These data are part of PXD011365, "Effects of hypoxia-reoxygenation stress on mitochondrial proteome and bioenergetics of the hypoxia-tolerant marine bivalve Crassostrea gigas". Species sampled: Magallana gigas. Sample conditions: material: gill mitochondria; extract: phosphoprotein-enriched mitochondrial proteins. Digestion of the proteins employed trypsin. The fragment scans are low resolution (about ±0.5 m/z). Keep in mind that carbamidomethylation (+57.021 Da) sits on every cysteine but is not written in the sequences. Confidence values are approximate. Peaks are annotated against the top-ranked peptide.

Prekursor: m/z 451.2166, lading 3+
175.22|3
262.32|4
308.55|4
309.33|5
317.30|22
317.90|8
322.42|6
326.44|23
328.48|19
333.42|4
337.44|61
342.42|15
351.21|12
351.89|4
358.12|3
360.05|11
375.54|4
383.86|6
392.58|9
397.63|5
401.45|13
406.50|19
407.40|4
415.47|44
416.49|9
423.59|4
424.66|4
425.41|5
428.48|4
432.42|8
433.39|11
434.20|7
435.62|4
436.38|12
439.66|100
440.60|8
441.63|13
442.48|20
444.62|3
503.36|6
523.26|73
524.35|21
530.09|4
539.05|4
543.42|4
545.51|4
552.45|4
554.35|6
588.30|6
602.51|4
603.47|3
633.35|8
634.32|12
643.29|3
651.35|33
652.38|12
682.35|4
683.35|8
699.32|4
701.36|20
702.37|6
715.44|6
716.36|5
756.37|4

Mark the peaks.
{"175.22": "y1+ +R", "436.38": "y3+ +NF", "523.26": "y4+ +S", "651.35": "y5+ +Q", "326.44": "y5++", "552.45": "y9++", "588.30": "b5+", "701.36": "b6+ +I", "351.21": "b6++", "415.47": "b7++ +Q", "634.32": "y5-NH3+", "317.30": "y5-H2O++", "342.42": "b6-H2O++", "406.50": "b7-H2O++", "524.35": "y4+ iso1", "652.38": "y5+ iso1", "702.37": "b6+ iso1"}

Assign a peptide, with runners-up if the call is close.
FTHDSIQSNFR
Assignment confidence: 99%

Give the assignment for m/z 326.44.
The identity of the m/z 326.44 peak is y5++: the last 5 residues (QSNFR), charge 2+.

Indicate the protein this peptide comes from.
ParB/Sulfiredoxin domain-containing protein (A0A8W8LTR8), residues 17 to 27 (shared; other genes: 1).

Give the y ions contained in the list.
y1, y3, y4, y5 and y9.

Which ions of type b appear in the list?
b5, b6 and b7.